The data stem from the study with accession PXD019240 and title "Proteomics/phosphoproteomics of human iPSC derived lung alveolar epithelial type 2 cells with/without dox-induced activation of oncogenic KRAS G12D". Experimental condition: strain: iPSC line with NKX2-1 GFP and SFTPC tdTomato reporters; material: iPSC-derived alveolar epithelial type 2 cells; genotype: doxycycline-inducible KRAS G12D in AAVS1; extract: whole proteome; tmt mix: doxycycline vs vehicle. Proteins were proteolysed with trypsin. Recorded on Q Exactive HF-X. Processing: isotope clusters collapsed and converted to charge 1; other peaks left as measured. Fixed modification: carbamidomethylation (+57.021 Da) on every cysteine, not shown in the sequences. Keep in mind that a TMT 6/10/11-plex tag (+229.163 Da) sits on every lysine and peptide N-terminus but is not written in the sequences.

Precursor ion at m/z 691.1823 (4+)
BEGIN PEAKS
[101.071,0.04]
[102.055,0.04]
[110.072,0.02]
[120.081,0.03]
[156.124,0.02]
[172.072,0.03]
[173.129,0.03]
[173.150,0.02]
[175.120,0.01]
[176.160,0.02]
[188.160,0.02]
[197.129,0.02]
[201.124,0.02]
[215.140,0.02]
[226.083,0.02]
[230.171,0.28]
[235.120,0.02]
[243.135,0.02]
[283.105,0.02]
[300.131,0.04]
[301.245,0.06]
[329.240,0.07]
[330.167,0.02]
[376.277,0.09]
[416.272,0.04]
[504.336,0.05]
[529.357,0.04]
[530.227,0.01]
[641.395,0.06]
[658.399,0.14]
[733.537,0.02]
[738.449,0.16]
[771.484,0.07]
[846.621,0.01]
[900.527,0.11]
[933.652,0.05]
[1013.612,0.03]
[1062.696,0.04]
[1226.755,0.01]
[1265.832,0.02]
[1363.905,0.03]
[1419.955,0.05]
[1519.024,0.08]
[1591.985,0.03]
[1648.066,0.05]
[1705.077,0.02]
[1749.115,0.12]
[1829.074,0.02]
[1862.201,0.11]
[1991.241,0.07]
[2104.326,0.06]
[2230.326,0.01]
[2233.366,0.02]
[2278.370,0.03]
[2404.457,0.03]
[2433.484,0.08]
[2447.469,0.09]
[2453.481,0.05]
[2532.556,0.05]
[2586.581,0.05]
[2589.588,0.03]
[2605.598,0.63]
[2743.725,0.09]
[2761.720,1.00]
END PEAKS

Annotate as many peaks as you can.
y1 at 376.277; y2 at 733.537; y3 at 846.621; y4 at 933.652; y5 at 1062.696; y6 at 1419.955; y7 at 1519.024; y8 at 1648.066; y9 at 1749.115; y10 at 1862.201; y11 at 1991.241; y12 at 2104.326; y13 at 2233.366; y15 at 2433.484; b1 at 329.240; b2 at 416.272; b3 at 529.357; b4 at 658.399; b5 at 771.484; b6 at 900.527; b7 at 1013.612; b12 at 1829.074; a1 at 301.245; precursor at 2761.720; int(SLE) at 330.167; immonium E at 102.055; whole tag at 230.171

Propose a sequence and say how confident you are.
- VSLELELTEVKESLKK | 99%

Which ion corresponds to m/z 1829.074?
m/z 1829.074 = b12; the first 12 residues (VSLELELTEVKE), charge 1+.

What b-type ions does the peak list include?
b1, b2, b3, b4, b5, b6, b7 and b12.

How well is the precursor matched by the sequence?
Computed m/z 691.1829, giving -0.8 ppm error.

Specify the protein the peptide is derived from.
Actin filament-associated protein 1 (AFAP1, Q8N556), residues 630 to 645.